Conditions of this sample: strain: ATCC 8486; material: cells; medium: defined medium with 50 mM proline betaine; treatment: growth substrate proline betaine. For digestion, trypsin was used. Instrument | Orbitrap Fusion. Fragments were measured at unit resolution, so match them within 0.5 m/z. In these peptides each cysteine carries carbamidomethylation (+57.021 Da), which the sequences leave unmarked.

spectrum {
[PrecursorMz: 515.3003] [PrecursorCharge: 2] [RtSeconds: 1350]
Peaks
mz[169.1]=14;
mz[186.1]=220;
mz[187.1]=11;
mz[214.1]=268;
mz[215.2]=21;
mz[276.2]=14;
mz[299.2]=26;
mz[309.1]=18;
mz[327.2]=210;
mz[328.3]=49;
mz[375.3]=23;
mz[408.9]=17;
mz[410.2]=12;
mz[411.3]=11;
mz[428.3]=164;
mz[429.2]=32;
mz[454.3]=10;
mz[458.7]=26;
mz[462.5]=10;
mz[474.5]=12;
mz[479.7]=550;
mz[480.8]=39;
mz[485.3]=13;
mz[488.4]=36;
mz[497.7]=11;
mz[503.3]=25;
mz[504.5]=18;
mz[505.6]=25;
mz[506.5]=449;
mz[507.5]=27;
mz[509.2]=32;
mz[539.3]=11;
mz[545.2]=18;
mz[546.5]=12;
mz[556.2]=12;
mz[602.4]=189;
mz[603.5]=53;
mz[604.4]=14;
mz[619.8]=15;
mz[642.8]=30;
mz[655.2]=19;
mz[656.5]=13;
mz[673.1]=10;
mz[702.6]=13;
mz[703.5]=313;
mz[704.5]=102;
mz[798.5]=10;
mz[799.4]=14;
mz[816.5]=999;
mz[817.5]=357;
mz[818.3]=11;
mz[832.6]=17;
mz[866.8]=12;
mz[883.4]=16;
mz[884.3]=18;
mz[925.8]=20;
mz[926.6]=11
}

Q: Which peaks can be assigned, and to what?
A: 375.3 [y3 +VEK], 602.4 [y6 +GAV], 703.5 [y7 +T], 816.5 [y8 +L], 214.1 [b2 +NV], 327.2 [b3 +L], 428.3 [b4 +T], 186.1 [a2], 299.2 [a3], 506.5 [precursor-H2O^2+], 429.2 [b4 13C], 603.5 [y6 13C], 704.5 [y7 13C], 817.5 [y8 13C]

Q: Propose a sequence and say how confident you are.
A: NVLTGAVVEK - almost certain

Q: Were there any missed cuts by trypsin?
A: No.

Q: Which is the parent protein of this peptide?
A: Elongation factor P (efp, A0AAC9QU78), residues 43 to 52.

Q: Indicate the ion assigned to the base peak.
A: The peak at m/z 816.5 comes from y8, that is, the last 8 residues (LTGAVVEK), charge 1+.